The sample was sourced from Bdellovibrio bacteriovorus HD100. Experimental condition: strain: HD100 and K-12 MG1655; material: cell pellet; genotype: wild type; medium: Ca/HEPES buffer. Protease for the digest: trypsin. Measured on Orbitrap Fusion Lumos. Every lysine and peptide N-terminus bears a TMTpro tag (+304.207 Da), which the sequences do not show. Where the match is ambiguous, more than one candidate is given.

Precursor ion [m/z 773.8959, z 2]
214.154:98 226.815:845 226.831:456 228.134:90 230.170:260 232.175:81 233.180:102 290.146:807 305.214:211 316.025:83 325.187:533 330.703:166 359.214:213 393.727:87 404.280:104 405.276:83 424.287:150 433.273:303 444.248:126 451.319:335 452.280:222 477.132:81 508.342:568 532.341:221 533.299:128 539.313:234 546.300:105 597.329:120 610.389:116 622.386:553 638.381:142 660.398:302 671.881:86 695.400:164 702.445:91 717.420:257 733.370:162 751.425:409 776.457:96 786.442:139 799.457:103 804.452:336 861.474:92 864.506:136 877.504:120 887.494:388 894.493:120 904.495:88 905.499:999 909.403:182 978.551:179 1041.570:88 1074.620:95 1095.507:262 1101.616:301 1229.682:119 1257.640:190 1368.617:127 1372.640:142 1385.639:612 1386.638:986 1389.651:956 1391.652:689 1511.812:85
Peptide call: FSVGAQTFDDR, 99%
Error: +1.6 ppm
Explained intensity: 17%
Backbone bonds with an ion: 6 of 10
Measured neutral mass: 1545.777 Da
Residues the ladder does not order: A5-Q6, T7-D9, D10-R11
Fragment assignments:
214.154 98 unknown
226.815 845 unknown
226.831 456 unknown
228.134 90 unknown
230.170 260 unknown
232.175 81 unknown
233.180 102 unknown
290.146 807 y2
305.214 211 whole tag
316.025 83 unknown
325.187 533 unknown
330.703 166 unknown
359.214 213 unknown
393.727 87 unknown
404.280 104 unknown
405.276 83 unknown
424.287 150 a1
433.273 303 unknown
444.248 126 unknown
451.319 335 unknown
452.280 222 b1
477.132 81 unknown
508.342 568 unknown
532.341 221 unknown
533.299 128 unknown
539.313 234 b2
546.300 105 unknown
597.329 120 unknown
610.389 116 a3
622.386 553 unknown
638.381 142 b3
660.398 302 unknown
671.881 86 unknown
695.400 164 b4
702.445 91 unknown
717.420 257 unknown
733.370 162 unknown
751.425 409 unknown
776.457 96 unknown
786.442 139 unknown
799.457 103 unknown
804.452 336 unknown
861.474 92 unknown
864.506 136 unknown
877.504 120 unknown
887.494 388 unknown
894.493 120 b6
904.495 88 unknown
905.499 999 unknown
909.403 182 y8
978.551 179 unknown
1041.570 88 unknown
1074.620 95 unknown
1095.507 262 y10
1101.616 301 unknown
1229.682 119 unknown
1257.640 190 b9
1368.617 127 unknown
1372.640 142 unknown
1385.639 612 unknown
1386.638 986 unknown
1389.651 956 unknown
1391.652 689 unknown
1511.812 85 unknown
Probable co-eluting peptide: QVQGSTPVQLNLENGK, 3+, precursor 774.11. Ions: y1 451.319, y2 508.342, b2 532.341, y3 622.386, b3 660.398, b4 717.420, y4 751.425, b5 804.452, y5 864.506, b6 905.499, y6 978.551, b8 1101.616, b9 1229.682